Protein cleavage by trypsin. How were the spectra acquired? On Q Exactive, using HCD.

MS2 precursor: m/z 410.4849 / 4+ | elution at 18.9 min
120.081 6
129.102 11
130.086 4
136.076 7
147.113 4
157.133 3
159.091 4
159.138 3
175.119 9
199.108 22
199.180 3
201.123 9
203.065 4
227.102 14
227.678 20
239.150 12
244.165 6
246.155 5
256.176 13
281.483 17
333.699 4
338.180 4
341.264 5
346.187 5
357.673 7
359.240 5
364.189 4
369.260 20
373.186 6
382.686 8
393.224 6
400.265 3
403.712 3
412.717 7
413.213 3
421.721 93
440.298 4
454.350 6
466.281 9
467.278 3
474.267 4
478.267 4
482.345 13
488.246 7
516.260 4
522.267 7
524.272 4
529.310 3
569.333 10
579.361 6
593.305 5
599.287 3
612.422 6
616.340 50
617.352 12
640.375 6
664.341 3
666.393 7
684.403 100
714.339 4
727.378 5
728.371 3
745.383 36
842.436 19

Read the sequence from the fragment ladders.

The precursor ion (m/z 410.4849, charge 4+) has a neutral mass of 1637.910 Da.

y series, reading in from the C-terminus, initial value water plus a proton (19.018):
y1 147.113: +128.095 = K
y2 244.165: +97.052 = P
y3 400.265: +156.100 = R
y4 529.310: +129.045 = E
y5 616.340: +87.030 = S
y6 745.383: +129.043 = E
y7 842.436: +97.053 = P
Remaining mass between the last y ion and MH+: 796.48 = an unassigned stretch

From the N-terminus, the b series, with one proton (1.007) as its origin:
b2 256.176: +255.169 = possibly R + V (order not shown)
b3 369.260: +113.084 = L/I
b4 482.345: +113.085 = L/I
b6 684.403: +202.058 = possibly A + M, or C + V, or D + S (order not shown)

Given the precursor mass, the b ion at 684.403 and the y ion at 842.436 break bonds that are 113.09 apart: L/I

So far the sequence reads {255.169}LL{202.058}LPESERPK, with masses in place of the unread parts. L is written for L/I.

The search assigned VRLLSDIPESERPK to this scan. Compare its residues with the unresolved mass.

255.169 Da is VR, whose residues add up to 255.170.
202.058 Da is SD, whose residues add up to 202.059.
Whole peptide: calculated 1637.910 Da, measured 1637.910.

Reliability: secure, 99%
Peak identities: b2-NH3++ = 120.081, y1-H2O = 129.102, y1-NH3 = 130.086, y1 = 147.113, internal PE-CO = 199.108, internal LS = 201.123, internal SD = 203.065, internal PE = 227.102, b2-NH3 = 239.150, y2 = 244.165, b2 = 256.176, y7+++ = 281.483, b6-H2O++ = 333.699, a3 = 341.264, y6-H2O++ = 364.189, b3 = 369.260, y3 = 400.265, y7-H2O++ = 412.717, y7++ = 421.721, a4 = 454.350, y8++ = 478.267, b4 = 482.345, y4 = 529.310, y5 = 616.340, b6-H2O = 666.393, b6 = 684.403, y6-H2O = 727.378, y6 = 745.383, y7 = 842.436